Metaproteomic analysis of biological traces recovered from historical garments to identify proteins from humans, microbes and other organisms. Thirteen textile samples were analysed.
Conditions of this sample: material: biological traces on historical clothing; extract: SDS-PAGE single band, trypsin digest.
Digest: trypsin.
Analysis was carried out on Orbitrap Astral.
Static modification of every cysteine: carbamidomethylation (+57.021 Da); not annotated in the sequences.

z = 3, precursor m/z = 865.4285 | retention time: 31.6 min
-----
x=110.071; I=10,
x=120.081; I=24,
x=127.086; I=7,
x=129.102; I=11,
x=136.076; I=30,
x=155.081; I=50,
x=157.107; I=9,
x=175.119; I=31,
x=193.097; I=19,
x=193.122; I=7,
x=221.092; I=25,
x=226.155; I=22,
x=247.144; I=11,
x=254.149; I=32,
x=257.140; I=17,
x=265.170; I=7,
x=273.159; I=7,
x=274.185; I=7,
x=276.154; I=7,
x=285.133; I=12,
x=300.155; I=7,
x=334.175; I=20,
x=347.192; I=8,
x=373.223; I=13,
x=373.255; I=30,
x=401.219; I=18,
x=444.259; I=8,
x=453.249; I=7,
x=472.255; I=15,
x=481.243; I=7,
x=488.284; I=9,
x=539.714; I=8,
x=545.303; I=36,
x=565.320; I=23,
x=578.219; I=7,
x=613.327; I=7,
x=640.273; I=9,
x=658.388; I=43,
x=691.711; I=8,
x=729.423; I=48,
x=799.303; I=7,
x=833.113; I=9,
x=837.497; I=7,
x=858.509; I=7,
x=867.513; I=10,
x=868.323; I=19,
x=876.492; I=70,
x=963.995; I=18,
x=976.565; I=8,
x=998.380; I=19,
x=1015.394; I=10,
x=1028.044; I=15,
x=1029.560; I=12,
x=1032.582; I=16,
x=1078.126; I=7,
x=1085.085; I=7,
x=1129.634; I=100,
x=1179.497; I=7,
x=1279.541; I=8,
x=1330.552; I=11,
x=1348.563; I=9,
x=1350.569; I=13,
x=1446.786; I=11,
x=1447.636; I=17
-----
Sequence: GYIFVDDHCATSVPGVFAIGDVVR
ID confidence: 99%
PTMs: only the fixed ones
Molecular formula: C117H176N30O35S
Calculated monoisotopic mass: 2593.2635 Da
Cleavages seen: 14 of 23
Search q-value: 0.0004
Order taken from the database: G1-Y2, V5-T11, S12-V13, G15-V16
Fragment annotation:
-----
x=110.071; I=10; label=imm H,
x=120.081; I=24; label=imm F,
x=127.086; I=7; label=PG-28 internal,
x=129.102; I=11; label=unknown,
x=136.076; I=30; label=imm Y,
x=155.081; I=50; label=PG internal,
x=157.107; I=9; label=y1-18,
x=175.119; I=31; label=y1,
x=193.097; I=19; label=a2,
x=193.122; I=7; label=unknown,
x=221.092; I=25; label=b2,
x=226.155; I=22; label=unknown,
x=247.144; I=11; label=FV internal,
x=254.149; I=32; label=VPG internal,
x=257.140; I=17; label=unknown,
x=265.170; I=7; label=unknown,
x=273.159; I=7; label=unknown,
x=274.185; I=7; label=y2,
x=276.154; I=7; label=unknown,
x=285.133; I=12; label=unknown,
x=300.155; I=7; label=unknown,
x=334.175; I=20; label=b3,
x=347.192; I=8; label=unknown,
x=373.223; I=13; label=unknown,
x=373.255; I=30; label=y3,
x=401.219; I=18; label=PGVF internal,
x=444.259; I=8; label=unknown,
x=453.249; I=7; label=a4,
x=472.255; I=15; label=PGVFA internal,
x=481.243; I=7; label=b4,
x=488.284; I=9; label=y4,
x=539.714; I=8; label=unknown,
x=545.303; I=36; label=y5,
x=565.320; I=23; label=y11^2,
x=578.219; I=7; label=unknown,
x=613.327; I=7; label=unknown,
x=640.273; I=9; label=b11^2,
x=658.388; I=43; label=y6,
x=691.711; I=8; label=unknown,
x=729.423; I=48; label=y7,
x=799.303; I=7; label=unknown,
x=833.113; I=9; label=unknown,
x=837.497; I=7; label=unknown,
x=858.509; I=7; label=unknown,
x=867.513; I=10; label=unknown,
x=868.323; I=19; label=unknown,
x=876.492; I=70; label=y8,
x=963.995; I=18; label=unknown,
x=976.565; I=8; label=unknown,
x=998.380; I=19; label=unknown,
x=1015.394; I=10; label=unknown,
x=1028.044; I=15; label=unknown,
x=1029.560; I=12; label=unknown,
x=1032.582; I=16; label=y10,
x=1078.126; I=7; label=unknown,
x=1085.085; I=7; label=unknown,
x=1129.634; I=100; label=y11,
x=1179.497; I=7; label=unknown,
x=1279.541; I=8; label=b11,
x=1330.552; I=11; label=unknown,
x=1348.563; I=9; label=b12-18,
x=1350.569; I=13; label=unknown,
x=1446.786; I=11; label=unknown,
x=1447.636; I=17; label=b13-18
-----